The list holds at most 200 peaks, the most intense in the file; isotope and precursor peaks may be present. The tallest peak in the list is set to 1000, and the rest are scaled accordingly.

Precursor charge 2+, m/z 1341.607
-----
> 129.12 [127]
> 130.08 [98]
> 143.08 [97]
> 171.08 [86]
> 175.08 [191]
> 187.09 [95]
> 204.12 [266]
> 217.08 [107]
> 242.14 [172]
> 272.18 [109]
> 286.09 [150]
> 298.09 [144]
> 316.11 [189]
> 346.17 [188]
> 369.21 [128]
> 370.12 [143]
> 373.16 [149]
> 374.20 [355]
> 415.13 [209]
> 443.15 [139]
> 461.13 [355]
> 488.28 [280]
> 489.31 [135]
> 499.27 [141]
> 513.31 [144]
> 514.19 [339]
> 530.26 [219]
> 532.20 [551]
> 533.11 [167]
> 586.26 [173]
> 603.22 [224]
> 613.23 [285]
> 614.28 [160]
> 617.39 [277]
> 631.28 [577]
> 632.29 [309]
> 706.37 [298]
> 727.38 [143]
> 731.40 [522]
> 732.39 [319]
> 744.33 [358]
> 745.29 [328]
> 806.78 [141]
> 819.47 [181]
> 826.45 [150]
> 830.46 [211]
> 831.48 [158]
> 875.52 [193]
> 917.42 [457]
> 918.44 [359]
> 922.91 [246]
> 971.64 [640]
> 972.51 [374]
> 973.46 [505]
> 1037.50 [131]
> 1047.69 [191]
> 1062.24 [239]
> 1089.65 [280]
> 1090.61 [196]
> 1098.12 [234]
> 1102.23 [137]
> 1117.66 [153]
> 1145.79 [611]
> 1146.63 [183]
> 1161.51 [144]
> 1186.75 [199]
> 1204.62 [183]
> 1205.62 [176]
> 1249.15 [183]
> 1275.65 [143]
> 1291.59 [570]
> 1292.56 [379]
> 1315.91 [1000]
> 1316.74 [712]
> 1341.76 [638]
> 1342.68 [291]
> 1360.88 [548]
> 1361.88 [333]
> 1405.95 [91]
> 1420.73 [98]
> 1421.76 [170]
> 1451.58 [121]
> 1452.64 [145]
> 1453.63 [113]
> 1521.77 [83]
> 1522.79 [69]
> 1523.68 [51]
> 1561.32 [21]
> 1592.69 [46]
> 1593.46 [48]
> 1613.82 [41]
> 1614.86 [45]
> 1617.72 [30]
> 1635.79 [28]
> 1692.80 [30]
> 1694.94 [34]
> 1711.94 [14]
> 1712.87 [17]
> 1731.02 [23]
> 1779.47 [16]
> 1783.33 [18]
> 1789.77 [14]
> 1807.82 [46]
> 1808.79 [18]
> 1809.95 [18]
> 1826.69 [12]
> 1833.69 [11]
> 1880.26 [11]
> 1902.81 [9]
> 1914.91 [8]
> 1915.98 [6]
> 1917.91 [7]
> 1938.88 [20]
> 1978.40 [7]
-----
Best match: TDEDAVLMDGLTESDTASVN[Deamidated]ENGLGK (35%); or TDEDAVLMDGLTESDTASVNEN[Deamidated]GLGK (15%); or TDEDAVLMDGLTESDTASVNENGLGK selected as M+1 (5%); or none of these (45%)
Measured neutral mass: 2681.199 Da
Peak assignments (top candidate): 204.12 -> y2, 374.20 -> y4, 488.28 -> y5, 617.39 -> y6, 1292.56 -> y13, 1421.76 -> y14, 1635.79 -> y16, 1692.80 -> y17, 1807.82 -> y18, 1938.88 -> y19, 217.08 -> b2, 346.17 -> b3, 461.13 -> b4, 532.20 -> b5, 631.28 -> b6, 744.33 -> b7, 1592.69 -> b15, 129.12 -> y1-18, 187.09 -> y2-17, 1275.65 -> y13-17, 1617.72 -> y16-18, 1789.77 -> y18-18, 443.15 -> b4-18, 514.19 -> b5-18, 613.23 -> b6-18, 1833.69 -> b18-18, 603.22 -> a6, 533.11 -> b5+i, 632.29 -> b6+i, 1808.79 -> y18+i

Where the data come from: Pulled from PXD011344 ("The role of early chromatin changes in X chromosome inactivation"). The sample analysed here came from Mus musculus. Conditions of this sample: strain: TX1072 female embryonic stem cell line or derived clone; material: embryonic stem cell nuclear extract; extract: anti-FLAG immunoprecipitation, on-bead digest. Digestion: trypsin. Instrument: Orbitrap Fusion; fragmentation: HCD. Fragment m/z values are accurate only to about 0.5.